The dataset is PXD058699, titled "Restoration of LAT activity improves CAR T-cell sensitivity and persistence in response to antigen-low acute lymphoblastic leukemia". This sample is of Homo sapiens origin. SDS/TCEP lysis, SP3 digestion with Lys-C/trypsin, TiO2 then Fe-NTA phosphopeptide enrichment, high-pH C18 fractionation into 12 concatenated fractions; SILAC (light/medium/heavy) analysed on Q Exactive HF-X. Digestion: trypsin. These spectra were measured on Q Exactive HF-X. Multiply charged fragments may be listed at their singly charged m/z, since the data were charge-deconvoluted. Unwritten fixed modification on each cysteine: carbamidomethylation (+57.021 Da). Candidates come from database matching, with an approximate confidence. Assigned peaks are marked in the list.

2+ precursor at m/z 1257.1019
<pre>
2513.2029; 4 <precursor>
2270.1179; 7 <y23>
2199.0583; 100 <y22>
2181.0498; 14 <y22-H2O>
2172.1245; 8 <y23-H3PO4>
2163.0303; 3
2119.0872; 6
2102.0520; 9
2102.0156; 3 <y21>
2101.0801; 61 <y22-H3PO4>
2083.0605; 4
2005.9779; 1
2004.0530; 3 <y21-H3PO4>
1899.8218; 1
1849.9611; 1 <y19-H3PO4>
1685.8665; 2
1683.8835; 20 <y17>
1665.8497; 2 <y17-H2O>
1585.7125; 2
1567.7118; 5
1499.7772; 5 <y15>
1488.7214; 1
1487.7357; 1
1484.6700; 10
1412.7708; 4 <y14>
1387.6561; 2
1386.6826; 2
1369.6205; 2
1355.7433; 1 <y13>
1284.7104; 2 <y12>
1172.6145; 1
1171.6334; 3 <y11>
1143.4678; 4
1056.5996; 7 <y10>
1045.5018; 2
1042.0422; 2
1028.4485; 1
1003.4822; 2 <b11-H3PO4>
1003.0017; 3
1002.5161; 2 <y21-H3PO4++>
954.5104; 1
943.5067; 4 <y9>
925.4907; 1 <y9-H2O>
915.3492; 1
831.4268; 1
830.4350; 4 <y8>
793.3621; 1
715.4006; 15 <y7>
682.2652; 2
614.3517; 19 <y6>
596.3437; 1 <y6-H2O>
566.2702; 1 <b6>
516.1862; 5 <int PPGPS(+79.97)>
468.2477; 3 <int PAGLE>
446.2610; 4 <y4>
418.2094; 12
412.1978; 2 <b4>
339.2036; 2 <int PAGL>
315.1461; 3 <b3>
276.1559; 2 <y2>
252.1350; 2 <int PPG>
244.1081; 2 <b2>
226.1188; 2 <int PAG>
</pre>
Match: GWAPPGPS(+79.97)PSSGALDLLDTPAGLEK - 99%
Modified residues: phosphorylation on S8 | Intensity explained: 79% | Backbone bonds with an ion: 17 of 24